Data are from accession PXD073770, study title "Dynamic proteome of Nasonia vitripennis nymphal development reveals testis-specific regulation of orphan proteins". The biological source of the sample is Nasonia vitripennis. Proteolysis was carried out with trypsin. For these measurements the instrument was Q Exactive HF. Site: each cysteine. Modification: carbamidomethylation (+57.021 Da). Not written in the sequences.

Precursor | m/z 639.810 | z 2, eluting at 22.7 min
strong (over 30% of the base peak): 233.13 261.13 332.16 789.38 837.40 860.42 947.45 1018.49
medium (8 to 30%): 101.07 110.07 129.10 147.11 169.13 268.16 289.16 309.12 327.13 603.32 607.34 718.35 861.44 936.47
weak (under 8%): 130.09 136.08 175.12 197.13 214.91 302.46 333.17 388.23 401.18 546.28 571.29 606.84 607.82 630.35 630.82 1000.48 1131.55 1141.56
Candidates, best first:
1. M(ox)LASAADSQVGGR (confidence 99%)
PTMs: oxidation on M1
Formula: C50H87N17O20S
Monoisotopic mass: 1277.6034 Da
Explained intensity: 68%
Cleavages seen: 9 of 12
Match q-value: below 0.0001
Stretches of unproven order: M1-L2, S8-Q9
Ions assigned: imm(Q) at 101.07, y1 at 175.12, b2-CH4SO at 197.13, a2 at 233.13, b2 at 261.13, b3-CH4SO at 268.16, y3 at 289.16, b3 at 332.16, y4 at 388.23, b4-H2O at 401.18, y6 at 603.32, y7 at 718.35, y8 at 789.38, y9 at 860.42, y10 at 947.45, y11-H2O at 1000.48, y11 at 1018.49